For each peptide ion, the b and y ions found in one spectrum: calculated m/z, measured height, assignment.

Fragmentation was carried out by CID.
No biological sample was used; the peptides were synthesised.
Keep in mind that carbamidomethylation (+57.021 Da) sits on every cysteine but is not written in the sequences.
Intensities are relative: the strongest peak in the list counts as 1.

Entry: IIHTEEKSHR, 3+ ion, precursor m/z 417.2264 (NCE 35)
156.593 [0.01] y2++; 175.119 [0.09] y1; 200.109 [0.04] y3++; 227.175 [0.09] b2; 233.145 [0.02] b4++; 264.156 [0.02] y4++; 297.666 [0.01] b5++; 312.178 [0.04] y2
328.677 [0.14] y5++; 362.187 [0.03] b6++; 364.234 [0.06] b3; 393.199 [0.06] y6++; 399.210 [0.19] y3; 426.235 [0.02] b7++; 443.723 [0.08] y7++; 465.282 [0.03] b4
469.751 [0.07] b8++; 512.252 [1.00] y8++; 527.305 [0.04] y4; 538.280 [0.07] b9++; 568.794 [0.57] y9++; 594.325 [0.08] b5; 656.347 [0.01] y5; 723.367 [0.01] b6
785.390 [0.01] y6; 851.462 [0.01] b7; 886.438 [0.01] y7

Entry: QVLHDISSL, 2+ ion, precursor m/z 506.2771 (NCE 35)
219.134 [0.70] y2; 228.134 [0.10] b2; 297.156 [0.01] b5++; 306.166 [0.47] y3; 336.172 [0.07] y6++; 341.218 [0.05] b3; 397.214 [0.06] b7++; 419.250 [0.14] y4
440.730 [1.00] b8++; 442.248 [0.13] y8++; 478.277 [0.29] b4; 534.277 [0.05] y5; 593.304 [0.07] b5; 671.336 [0.08] y6; 706.388 [0.66] b6; 784.420 [0.26] y7
793.420 [0.66] b7; 880.452 [0.45] b8; 883.488 [0.01] y8

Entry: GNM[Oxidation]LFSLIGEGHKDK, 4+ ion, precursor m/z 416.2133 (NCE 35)
147.113 [0.02] y1; 172.072 [0.01] b2; 195.443 [0.01] y5+++; 238.457 [0.01] y6+++; 257.465 [0.01] y7+++; 262.140 [0.01] y2; 264.150 [0.01] y4++; 292.661 [0.03] y5++
295.159 [0.18] y8+++; 319.107 [0.03] b3; 332.854 [0.15] y9+++; 357.182 [0.02] y6++; 361.865 [0.27] y10+++; 385.693 [1.00] y7++; 390.235 [0.08] y3; 432.191 [0.09] b4
442.235 [0.76] y8++; 448.582 [0.02] y12+++; 467.571 [0.01] b13+++; 497.594 [0.06] y13+++; 498.777 [0.18] y9++; 505.914 [0.02] b14+++; 527.294 [0.01] y4; 542.293 [0.33] y10++
579.260 [0.08] b5; 584.315 [0.02] y5; 615.828 [0.01] y11++; 666.292 [0.09] b6; 672.370 [0.01] y12++; 713.358 [0.01] y6; 758.367 [0.01] b14++; 770.379 [0.01] y7
779.376 [0.12] b7

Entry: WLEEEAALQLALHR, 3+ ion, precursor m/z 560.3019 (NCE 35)
175.119 [0.01] y1; 213.135 [0.01] y3++; 248.653 [0.01] y4++; 300.171 [0.09] b2; 305.195 [0.01] y5++; 312.178 [0.02] y2; 369.224 [0.02] y6++; 425.262 [0.04] y3
425.767 [0.04] y7++; 429.213 [0.03] b3; 461.285 [0.10] y8++; 496.299 [0.04] y4; 496.804 [0.15] y9++; 561.325 [0.01] y10++; 609.383 [0.04] y5; 625.846 [0.20] y11++
687.298 [0.01] b5; 690.367 [1.00] y12++; 737.442 [0.02] y6; 746.910 [0.14] y13++; 752.893 [0.01] b13++; 758.336 [0.01] b6; 829.373 [0.01] b7; 850.526 [0.01] y7
921.563 [0.01] y8; 942.457 [0.01] b8; 1070.515 [0.01] b9; 1121.643 [0.01] y10; 1183.599 [0.01] b10; 1254.636 [0.01] b11

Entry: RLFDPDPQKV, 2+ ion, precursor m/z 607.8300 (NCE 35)
246.181 [0.07] y2; 270.192 [0.01] b2; 374.240 [0.01] y3; 417.261 [0.01] b3; 421.214 [0.01] b7++; 471.293 [0.71] y4; 473.237 [0.01] y8++; 485.243 [0.01] b8++
532.288 [1.00] b4; 549.291 [0.03] b9++; 586.320 [0.01] y5; 629.341 [0.01] b5; 683.372 [0.68] y6; 744.367 [0.83] b6; 798.399 [0.01] y7; 841.420 [0.01] b7
945.468 [0.01] y8; 969.479 [0.16] b8; 1058.552 [0.01] y9; 1097.574 [0.01] b9

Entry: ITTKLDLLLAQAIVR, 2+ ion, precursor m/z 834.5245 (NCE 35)
274.187 [0.05] y2; 316.187 [0.01] b3; 387.271 [0.08] y3; 393.242 [0.01] b7++; 442.290 [0.01] y8++; 444.282 [0.07] b4; 458.309 [0.19] y4; 506.326 [0.01] b9++
556.345 [0.02] y10++; 557.366 [0.20] b5; 586.367 [0.40] y5; 605.874 [0.01] b11++; 612.887 [0.01] y11++; 641.392 [0.02] b12++; 657.404 [1.00] y6; 672.393 [0.24] b6
676.935 [0.24] y12++; 727.459 [0.43] y13++; 747.469 [0.01] b14++; 770.488 [0.98] y7; 777.983 [0.11] y14++; 785.477 [0.33] b7; 883.572 [0.67] y8; 898.561 [0.41] b8
996.656 [0.47] y9; 1011.645 [0.49] b9; 1082.682 [0.27] b10; 1111.683 [0.96] y10; 1210.741 [0.12] b11; 1224.767 [0.73] y11; 1281.778 [0.08] b12; 1352.862 [0.03] y12
1394.862 [0.09] b13; 1453.910 [0.03] y13; 1493.930 [0.10] b14; 1554.958 [0.01] y14

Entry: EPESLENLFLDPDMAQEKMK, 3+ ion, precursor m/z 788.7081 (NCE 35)
227.103 [0.01] b2; 268.149 [0.01] y4++; 278.153 [0.01] y2; 332.178 [0.01] y5++; 356.145 [0.01] b3; 367.697 [0.01] y6++; 406.248 [0.02] y3; 433.217 [0.02] y7++
443.177 [0.02] b4; 490.731 [0.02] y8++; 535.291 [0.02] y4; 539.257 [0.14] y9++; 556.261 [0.05] b5; 596.770 [0.22] y10++; 653.312 [0.24] y11++; 663.349 [0.03] y5
685.304 [0.08] b6; 726.847 [0.24] y12++; 734.387 [0.25] y6; 783.389 [0.01] y13++; 799.347 [0.02] b7; 840.410 [0.30] y14++; 865.427 [0.05] y7; 904.932 [1.00] y15++
912.431 [0.03] b8; 961.474 [0.24] y16++; 980.454 [0.04] y8; 1004.990 [0.32] y17++; 1059.499 [0.03] b9; 1069.511 [0.11] y18++; 1077.507 [0.06] y9; 1109.506 [0.05] b19++
1118.037 [0.11] y19++; 1172.583 [0.02] b10; 1192.534 [0.02] y10; 1287.610 [0.01] b11; 1305.618 [0.02] y11; 1384.663 [0.01] b12; 1499.690 [0.01] b13; 1565.770 [0.01] y13

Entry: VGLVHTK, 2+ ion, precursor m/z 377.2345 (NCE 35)
147.113 [0.25] y1; 157.097 [0.71] b2; 248.160 [0.34] y2; 270.181 [0.28] b3; 299.190 [0.65] y5++; 304.182 [0.04] b6++; 327.700 [0.74] y6++; 369.250 [1.00] b4
385.219 [0.26] y3; 484.288 [0.63] y4; 506.309 [0.27] b5; 597.372 [0.62] y5; 607.356 [0.25] b6; 654.393 [1.00] y6

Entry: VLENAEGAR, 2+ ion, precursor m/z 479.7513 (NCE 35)
175.119 [0.05] y1; 213.160 [0.32] b2; 246.156 [0.02] y2; 252.132 [0.01] y5++; 303.178 [0.15] y3; 309.154 [0.01] y6++; 342.202 [0.09] b3; 373.675 [0.06] y7++
430.217 [0.10] y8++; 432.220 [0.23] y4; 456.245 [0.05] b4; 503.257 [0.12] y5; 527.282 [0.08] b5; 617.300 [0.28] y6; 656.325 [0.05] b6; 713.346 [0.01] b7
746.343 [1.00] y7; 784.384 [0.03] b8; 859.427 [0.06] y8